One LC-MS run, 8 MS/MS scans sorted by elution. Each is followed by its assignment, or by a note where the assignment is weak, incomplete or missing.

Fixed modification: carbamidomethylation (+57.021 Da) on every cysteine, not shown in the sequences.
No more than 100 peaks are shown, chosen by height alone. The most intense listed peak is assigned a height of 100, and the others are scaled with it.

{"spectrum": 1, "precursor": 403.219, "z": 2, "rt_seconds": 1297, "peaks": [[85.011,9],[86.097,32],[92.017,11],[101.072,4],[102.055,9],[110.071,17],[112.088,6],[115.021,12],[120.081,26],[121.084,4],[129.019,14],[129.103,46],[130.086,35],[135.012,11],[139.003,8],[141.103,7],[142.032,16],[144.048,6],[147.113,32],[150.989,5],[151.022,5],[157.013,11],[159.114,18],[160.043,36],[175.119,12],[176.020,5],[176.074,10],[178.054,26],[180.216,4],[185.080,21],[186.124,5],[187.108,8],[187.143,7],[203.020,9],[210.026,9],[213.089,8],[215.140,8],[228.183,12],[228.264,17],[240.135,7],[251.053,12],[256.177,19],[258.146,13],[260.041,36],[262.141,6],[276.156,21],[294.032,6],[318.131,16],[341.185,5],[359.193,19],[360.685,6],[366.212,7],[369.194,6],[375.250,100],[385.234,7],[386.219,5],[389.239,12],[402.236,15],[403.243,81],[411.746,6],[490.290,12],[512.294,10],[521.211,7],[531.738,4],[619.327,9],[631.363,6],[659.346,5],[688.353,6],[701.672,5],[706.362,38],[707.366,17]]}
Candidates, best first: {"VSETIEK": "probable"}
Modified residues: none
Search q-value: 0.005
Precursor neutral mass: 804.423 Da
What each peak is:
y1 147.113
y2 276.156
y3 389.239
y4 490.290
y5 619.327
y6 706.362
b2 187.108
y1-H2O 129.103
y1-NH3 130.086
y2-H2O 258.146
y6-H2O 688.353
a2 159.114
internal SET 318.131
immonium L/I 86.097
immonium E 102.055
y6 isotope 707.366

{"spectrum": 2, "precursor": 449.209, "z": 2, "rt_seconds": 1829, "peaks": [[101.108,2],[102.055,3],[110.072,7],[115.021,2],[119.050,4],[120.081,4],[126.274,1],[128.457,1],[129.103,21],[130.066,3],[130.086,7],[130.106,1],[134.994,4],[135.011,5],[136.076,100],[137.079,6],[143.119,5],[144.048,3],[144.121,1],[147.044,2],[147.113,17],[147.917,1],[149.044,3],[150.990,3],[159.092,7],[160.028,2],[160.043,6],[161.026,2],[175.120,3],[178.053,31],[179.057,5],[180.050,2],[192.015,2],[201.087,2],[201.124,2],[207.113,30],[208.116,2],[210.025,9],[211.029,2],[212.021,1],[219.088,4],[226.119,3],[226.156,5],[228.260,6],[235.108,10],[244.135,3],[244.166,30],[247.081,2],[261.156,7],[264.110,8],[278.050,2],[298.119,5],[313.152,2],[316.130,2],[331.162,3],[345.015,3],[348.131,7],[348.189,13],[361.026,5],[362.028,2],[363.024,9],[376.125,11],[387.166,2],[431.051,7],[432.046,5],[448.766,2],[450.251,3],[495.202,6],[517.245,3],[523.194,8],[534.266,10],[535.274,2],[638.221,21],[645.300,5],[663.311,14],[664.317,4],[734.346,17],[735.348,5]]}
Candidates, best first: {"YAEWSNK": "confident"}
Modified residues: none
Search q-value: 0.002
Precursor neutral mass: 896.403 Da
What each peak is:
y1 147.113
y2 261.156
y3 348.189
y4 534.266
y5 663.311
y6 734.346
b2 235.108
y1-H2O 129.103
y1-NH3 130.086
y3-NH3 331.162
y4-NH3 517.245
y5-H2O 645.300
a2 207.113
internal AE 201.087
internal EW-H2O 298.119
internal EW 316.130
internal AEW 387.166
immonium K 101.108
immonium E 102.055
immonium Y 136.076
immonium W 159.092
y1-H2O isotope 130.106
immonium Y isotope 137.079
a2 isotope 208.116
y4 isotope 535.274
y5 isotope 664.317
y6 isotope 735.348

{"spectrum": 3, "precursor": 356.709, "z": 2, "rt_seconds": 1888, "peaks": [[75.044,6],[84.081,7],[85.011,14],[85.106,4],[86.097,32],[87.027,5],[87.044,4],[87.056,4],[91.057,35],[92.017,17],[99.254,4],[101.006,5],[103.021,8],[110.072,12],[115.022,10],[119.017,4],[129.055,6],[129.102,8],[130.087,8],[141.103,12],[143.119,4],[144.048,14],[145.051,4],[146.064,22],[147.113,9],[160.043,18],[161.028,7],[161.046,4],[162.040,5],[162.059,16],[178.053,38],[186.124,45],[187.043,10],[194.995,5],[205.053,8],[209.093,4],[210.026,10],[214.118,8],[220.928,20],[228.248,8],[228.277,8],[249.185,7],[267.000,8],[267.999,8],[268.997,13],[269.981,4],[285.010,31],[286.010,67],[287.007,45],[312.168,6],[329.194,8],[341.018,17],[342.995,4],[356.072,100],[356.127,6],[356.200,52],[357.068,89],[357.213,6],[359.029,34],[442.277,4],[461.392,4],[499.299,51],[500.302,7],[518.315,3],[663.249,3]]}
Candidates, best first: no peptide assigned
Precursor neutral mass: 711.403 Da

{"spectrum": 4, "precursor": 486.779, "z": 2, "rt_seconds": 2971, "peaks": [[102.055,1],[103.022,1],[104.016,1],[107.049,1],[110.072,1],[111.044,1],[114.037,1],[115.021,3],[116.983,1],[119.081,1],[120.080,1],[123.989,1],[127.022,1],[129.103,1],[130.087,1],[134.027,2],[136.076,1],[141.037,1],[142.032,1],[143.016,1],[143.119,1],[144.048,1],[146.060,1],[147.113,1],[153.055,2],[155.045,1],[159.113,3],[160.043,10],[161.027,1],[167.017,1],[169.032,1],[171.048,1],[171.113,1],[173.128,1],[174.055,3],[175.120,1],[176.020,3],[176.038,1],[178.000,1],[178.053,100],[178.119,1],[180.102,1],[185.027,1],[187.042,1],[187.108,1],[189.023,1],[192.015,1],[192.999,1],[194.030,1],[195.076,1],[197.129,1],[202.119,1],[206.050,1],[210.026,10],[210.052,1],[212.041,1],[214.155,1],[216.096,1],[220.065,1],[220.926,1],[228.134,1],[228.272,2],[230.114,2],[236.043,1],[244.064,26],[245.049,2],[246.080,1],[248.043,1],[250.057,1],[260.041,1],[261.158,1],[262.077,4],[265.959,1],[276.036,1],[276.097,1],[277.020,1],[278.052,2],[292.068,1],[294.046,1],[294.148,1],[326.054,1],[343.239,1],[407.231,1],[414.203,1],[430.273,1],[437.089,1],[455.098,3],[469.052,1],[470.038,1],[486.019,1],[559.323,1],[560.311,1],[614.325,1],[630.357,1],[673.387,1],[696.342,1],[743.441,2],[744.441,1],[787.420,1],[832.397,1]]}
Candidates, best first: {"TQLAEVVGR": "possible"}
Precursor neutral mass: 971.543 Da
What each peak is:
y1 175.120
y4 430.273
y5 559.323
y6 630.357
y7 743.441
b2 230.114
a2 202.119
immonium E 102.055
y7 isotope 744.441

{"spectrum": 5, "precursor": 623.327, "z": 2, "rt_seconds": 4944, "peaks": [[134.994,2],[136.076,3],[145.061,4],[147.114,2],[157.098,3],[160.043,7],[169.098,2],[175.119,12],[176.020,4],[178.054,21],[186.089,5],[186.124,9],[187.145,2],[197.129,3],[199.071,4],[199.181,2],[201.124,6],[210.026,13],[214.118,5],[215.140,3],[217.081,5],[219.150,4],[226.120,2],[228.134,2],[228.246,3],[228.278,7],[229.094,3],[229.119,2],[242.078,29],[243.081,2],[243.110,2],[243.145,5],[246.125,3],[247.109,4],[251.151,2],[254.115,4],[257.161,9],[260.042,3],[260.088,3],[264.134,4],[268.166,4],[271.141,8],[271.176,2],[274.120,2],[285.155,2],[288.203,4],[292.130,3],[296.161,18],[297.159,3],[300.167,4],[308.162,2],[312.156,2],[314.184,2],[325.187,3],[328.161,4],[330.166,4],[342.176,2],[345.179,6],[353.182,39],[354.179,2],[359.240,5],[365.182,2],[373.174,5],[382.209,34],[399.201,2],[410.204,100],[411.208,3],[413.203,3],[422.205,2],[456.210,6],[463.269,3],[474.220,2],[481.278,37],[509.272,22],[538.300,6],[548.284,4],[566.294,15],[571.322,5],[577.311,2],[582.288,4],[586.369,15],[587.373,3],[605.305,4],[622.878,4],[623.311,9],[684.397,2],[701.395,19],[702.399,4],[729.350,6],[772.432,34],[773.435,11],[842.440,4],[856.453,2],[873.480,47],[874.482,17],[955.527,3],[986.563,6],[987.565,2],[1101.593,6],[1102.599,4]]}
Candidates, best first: {"GSDILGAIESAGR": "possible"}
Precursor neutral mass: 1244.639 Da
What each peak is:
y1 175.119
y9 873.480
y10 986.563
y11 1101.593
b2 145.061
b3 260.088
b4 373.174
y6-NH3^2 308.162
b3-H2O 242.078
a4 345.179
b3-H2O isotope 243.081
y9 isotope 874.482
y10 isotope 987.565
y11 isotope 1102.599

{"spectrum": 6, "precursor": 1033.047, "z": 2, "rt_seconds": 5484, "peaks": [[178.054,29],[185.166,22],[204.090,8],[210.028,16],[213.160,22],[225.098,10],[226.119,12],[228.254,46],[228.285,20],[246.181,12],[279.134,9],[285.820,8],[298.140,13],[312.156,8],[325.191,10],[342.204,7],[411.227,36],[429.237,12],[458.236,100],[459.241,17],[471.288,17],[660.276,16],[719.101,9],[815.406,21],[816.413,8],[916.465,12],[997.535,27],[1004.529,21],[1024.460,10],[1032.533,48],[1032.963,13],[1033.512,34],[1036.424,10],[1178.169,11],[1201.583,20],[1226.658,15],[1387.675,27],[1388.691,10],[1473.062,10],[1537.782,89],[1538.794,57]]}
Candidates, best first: {"VIESVPDVTQPLTIDPGER": "probable"}
Modified residues: none
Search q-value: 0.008
Precursor neutral mass: 2064.079 Da
What each peak is:
y4 458.236
y9 997.535
y11 1226.658
y14 1537.782
b2 213.160
b3 342.204
b4 429.237
b4-H2O 411.227
a2 185.166
internal QP 226.119
internal VPD 312.156
y4 isotope 459.241
y14 isotope 1538.794

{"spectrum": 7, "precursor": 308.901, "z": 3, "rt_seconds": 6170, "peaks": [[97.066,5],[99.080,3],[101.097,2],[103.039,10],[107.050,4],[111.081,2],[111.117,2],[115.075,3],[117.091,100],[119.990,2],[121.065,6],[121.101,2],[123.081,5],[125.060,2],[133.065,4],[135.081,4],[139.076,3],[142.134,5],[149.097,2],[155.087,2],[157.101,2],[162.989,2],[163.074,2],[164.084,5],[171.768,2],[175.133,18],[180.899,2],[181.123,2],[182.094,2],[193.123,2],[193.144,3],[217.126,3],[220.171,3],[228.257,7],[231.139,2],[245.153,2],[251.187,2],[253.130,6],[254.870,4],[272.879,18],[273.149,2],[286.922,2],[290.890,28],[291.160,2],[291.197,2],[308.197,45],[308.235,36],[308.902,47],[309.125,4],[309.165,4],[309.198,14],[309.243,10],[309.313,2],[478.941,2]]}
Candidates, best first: unassigned
Precursor neutral mass: 923.681 Da

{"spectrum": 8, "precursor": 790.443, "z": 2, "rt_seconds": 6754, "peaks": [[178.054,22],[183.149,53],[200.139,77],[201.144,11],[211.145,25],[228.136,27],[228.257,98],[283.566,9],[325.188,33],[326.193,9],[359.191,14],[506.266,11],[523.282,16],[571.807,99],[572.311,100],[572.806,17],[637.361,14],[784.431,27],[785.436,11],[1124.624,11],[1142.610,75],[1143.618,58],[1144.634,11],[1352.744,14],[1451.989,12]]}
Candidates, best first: {"NLPIPPLSEIFPDK": "probable"}
Modified residues: none
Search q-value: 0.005
Precursor neutral mass: 1578.871 Da
What each peak is:
y3 359.191
y4 506.266
y9^2 523.282
y10 1142.610
y10^2 571.807
y12 1352.744
b2 228.136
b3 325.188
a2 200.139
internal LP-CO 183.149
internal LP 211.145
a2 isotope 201.144
b3 isotope 326.193
y10^2 isotope 572.311
y10 isotope 1143.618

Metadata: The sample under study is from Temnothorax nylanderi. Haemolymph in ammonium bicarbonate, reduced (DTT), alkylated (iodoacetamide), LysC/trypsin digested, C18 StageTip; nanoLC 50 cm C18, 90 min gradient, Orbitrap Exploris 480 Top20 DDA with HCD. The proteins underwent trypsin digestion. MS/MS fragmentation: HCD.